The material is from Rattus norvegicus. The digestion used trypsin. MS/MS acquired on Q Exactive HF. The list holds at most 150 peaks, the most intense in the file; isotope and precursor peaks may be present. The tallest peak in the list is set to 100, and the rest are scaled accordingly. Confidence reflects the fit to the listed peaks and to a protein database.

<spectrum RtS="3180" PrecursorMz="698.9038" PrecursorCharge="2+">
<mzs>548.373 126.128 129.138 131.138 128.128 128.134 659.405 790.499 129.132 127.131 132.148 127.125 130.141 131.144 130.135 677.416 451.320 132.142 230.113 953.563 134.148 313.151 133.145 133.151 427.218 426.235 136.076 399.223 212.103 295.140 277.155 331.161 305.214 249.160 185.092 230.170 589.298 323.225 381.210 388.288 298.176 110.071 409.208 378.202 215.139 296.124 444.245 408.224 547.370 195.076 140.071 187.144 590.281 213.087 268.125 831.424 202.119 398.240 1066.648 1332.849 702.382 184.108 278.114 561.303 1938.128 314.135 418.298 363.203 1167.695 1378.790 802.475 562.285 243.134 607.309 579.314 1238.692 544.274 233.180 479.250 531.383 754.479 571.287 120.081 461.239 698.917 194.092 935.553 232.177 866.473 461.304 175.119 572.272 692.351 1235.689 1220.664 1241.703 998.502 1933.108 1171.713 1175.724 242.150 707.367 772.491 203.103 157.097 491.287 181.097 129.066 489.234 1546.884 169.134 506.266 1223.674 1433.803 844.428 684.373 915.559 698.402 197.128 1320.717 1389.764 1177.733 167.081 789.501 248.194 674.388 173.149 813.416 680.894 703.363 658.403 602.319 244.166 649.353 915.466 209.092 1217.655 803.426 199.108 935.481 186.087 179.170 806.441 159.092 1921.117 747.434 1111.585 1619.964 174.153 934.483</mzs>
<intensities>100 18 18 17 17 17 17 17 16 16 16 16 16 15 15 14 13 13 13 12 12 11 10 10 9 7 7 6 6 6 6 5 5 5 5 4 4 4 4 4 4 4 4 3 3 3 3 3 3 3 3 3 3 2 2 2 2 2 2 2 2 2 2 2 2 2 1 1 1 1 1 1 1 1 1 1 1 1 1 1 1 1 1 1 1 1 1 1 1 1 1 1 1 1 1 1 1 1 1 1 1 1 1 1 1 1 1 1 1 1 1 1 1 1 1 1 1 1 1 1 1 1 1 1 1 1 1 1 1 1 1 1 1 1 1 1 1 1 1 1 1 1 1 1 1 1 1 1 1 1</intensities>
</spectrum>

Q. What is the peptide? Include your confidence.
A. QTTLYLEPK(+304.21)
Probability: 99%

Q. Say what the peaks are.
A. reporter (126.128); reporter (127.125); reporter (127.131); reporter (128.128); reporter (128.134); reporter (129.132); reporter (129.138); reporter (130.135); reporter (130.141); reporter (131.138); reporter (131.144); reporter (132.142); reporter (132.148); reporter (133.145); reporter (133.151); reporter (134.148); imm. Y (136.076); internal-TT-H2O (185.092); internal-TL-CO (187.144); internal-TL-H2O (197.128); a2 (202.119); internal-TT (203.103); b2-H2O (212.103); b2-NH3 (213.087); internal-TL (215.139); b2 (230.113); internal-LE (243.134); internal-LY-CO (249.160); internal-LY (277.155); cleaved tag (305.214); b3-H2O (313.151); b3-NH3 (314.135); b3 (331.161); internal-TLY (378.202); b4-H2O (426.235); b4-NH3 (427.218); b4 (444.245); y1 (451.320); internal-TTLY (479.250); internal-TLYL (491.287); y2 (548.373); a5 (579.314); b5-H2O (589.298); b5-NH3 (590.281); b5 (607.309); y3-H2O (659.405); y3 (677.416); b6-H2O (702.382); b6-NH3 (703.363); y4-H2O (772.491); y4 (790.499); b7-H2O (831.424); y5-H2O (935.553); y5 (953.563); y6 (1066.648); y7 (1167.695)

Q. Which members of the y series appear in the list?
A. y1, y2, y3, y4, y5, y6 and y7.

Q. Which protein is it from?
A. Protein piccolo (Pclo, Q9JKS6), residues 3911 to 3919.

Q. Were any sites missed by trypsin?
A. None were missed.